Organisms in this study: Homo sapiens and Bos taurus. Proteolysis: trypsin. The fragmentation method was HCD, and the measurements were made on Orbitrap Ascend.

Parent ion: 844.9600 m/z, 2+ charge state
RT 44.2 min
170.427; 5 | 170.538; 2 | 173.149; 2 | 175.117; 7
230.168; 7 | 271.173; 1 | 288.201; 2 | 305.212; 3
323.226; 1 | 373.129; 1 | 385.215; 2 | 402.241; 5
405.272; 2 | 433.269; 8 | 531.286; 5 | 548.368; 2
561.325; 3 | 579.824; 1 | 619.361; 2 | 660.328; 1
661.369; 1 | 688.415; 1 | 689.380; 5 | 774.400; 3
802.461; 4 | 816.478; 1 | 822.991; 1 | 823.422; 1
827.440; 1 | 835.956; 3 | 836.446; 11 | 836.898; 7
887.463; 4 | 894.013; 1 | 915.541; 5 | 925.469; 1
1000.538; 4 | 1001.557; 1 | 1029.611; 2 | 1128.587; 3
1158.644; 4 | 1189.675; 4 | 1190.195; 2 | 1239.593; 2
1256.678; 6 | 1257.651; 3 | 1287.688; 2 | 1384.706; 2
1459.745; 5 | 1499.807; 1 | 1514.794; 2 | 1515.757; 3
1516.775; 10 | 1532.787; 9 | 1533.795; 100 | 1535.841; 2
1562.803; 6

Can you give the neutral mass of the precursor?
It is 1687.905 Da, since (m/z − 1.00728) × 2 gives that value.

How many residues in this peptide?
11 residues long.

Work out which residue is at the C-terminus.
Arginine [R].

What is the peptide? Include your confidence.
(+304.21)-QQQLLNEENLR [very strong]

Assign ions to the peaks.
175.117 [y1] | 271.173 [y2-NH3] | 288.201 [y2] | 305.212 [cleaved tag] | 373.129 [internal NEE] | 385.215 [y3-NH3] | 402.241 [y3] | 405.272 [a1] | 433.269 [b1] | 531.286 [y4] | 561.325 [b2] | 660.328 [y5] | 689.380 [b3] | 802.461 [b4] | 835.956 [precursor-H2O^2+] | 836.446 [precursor-NH3^2+] | 887.463 [y7] | 915.541 [b5] | 1000.538 [y8] | 1029.611 [b6] | 1128.587 [y9] | 1158.644 [b7] | 1256.678 [y10] | 1287.688 [b8] | 1384.706 [b9-NH3] | 1514.794 [b10]

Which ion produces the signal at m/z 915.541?
m/z 915.541 = b5; the first 5 residues (QQQLL), charge 1+.

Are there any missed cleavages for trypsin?
There are none.

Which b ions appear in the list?
b1, b2, b3, b4, b5, b6, b7, b8 and b10.